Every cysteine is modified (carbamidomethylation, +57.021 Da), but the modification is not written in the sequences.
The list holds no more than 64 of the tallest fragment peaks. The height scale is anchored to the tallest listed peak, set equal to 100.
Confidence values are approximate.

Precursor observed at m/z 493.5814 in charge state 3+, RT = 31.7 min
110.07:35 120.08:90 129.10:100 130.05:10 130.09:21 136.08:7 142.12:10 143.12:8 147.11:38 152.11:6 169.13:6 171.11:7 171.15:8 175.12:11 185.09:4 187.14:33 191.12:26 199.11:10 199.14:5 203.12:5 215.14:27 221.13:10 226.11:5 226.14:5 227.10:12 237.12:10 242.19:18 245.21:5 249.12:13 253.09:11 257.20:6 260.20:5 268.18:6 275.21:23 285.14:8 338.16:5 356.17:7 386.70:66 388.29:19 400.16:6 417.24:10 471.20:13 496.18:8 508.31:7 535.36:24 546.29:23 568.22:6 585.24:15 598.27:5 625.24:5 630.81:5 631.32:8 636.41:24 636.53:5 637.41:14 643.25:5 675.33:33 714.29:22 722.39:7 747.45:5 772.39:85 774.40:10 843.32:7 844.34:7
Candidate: AFHDNEETFLKK
Est. probability: 0.99
Other possibilities: none in contention
Calculated monoisotopic mass: 1477.7201 Da
Mass error: +1.5 ppm
Explained intensity: 48%
Bond coverage: 10 of 11
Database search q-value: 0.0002
Protein: Albumin (ALB, P02768)
Organism: Homo sapiens
Measured neutral mass: 1477.722 Da
Peptide ends: one end was not made by the enzyme
Order not shown by the fragments: A1-F2
Peaks accounted for: imm(H) = 110.07, imm(F) = 120.08, y1-H2O = 129.10, y1-NH3 = 130.09, y1 = 147.11, a2 = 191.12, y2-H2O = 257.20, y4^2 = 268.18, y2 = 275.21, b3-H2O = 338.16, b3 = 356.17, y3 = 388.29, int. FHD = 400.16, b4 = 471.20, int. HDNE = 496.18, y4 = 535.36, b5-NH3 = 568.22, b5 = 585.24, y10^2 = 630.81, y5 = 636.41, b6 = 714.29, y6-H2O = 747.45, b7 = 843.32

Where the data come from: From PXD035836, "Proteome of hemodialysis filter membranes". The biological material was derived from Homo sapiens. Experimental condition: material: hemodialysis membrane eluate; clinical group: end stage renal disease; treatment: hemodialysis; extract: chaotropic buffer elution; time: day 5; method: Orbitrap Exploris 480 with FAIMS. The peptides come from proteins digested with trypsin. For these spectra the fragmentation method was HCD.